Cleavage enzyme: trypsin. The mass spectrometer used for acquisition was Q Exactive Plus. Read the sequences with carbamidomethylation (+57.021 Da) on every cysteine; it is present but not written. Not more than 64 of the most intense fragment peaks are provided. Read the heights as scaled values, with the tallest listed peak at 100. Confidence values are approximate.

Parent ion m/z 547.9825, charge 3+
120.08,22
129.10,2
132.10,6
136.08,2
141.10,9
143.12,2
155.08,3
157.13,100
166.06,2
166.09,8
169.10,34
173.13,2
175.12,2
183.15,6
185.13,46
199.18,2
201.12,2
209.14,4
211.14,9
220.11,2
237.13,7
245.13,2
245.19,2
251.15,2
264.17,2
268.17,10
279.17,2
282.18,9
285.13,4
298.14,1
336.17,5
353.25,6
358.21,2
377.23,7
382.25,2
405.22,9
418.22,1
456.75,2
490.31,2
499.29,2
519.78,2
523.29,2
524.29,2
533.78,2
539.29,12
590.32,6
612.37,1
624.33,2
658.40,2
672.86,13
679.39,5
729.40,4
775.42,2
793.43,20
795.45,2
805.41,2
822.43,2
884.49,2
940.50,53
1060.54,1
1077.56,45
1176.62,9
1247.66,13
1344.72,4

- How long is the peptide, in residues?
  14 residues long.

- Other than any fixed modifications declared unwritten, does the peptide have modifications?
  No, none to report.

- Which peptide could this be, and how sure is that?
  AILPAVHFNRPFLF
Reliability: 99%

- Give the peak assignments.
  120.08 F immonium, 141.10 int(PA-CO), 157.13 a_2, 166.09 y_1, 169.10 int(PA), 183.15 int(LP-CO), 185.13 b_2, 209.14 int(VH-CO), 211.14 int(LP), 237.13 int(VH), 245.13 int(PF), 268.17 int(PAV), 279.17 y_2, 282.18 int(LPA), 285.13 int(HF), 358.21 int(PFL), 405.22 int(PAVH), 418.22 int(FNR), 523.29 y_4, 539.29 y_8++, 624.33 y_10++, 672.86 y_11++, 679.39 y_5, 729.40 y_12++, 793.43 y_6, 940.50 y_7, 1060.54 y_8-NH3, 1077.56 y_8, 1176.62 y_9, 1247.66 y_10, 1344.72 y_11

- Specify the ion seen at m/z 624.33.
  m/z 624.33 is labelled y_10++, which refers to the last 10 residues (AVHFNRPFLF), charge 2+.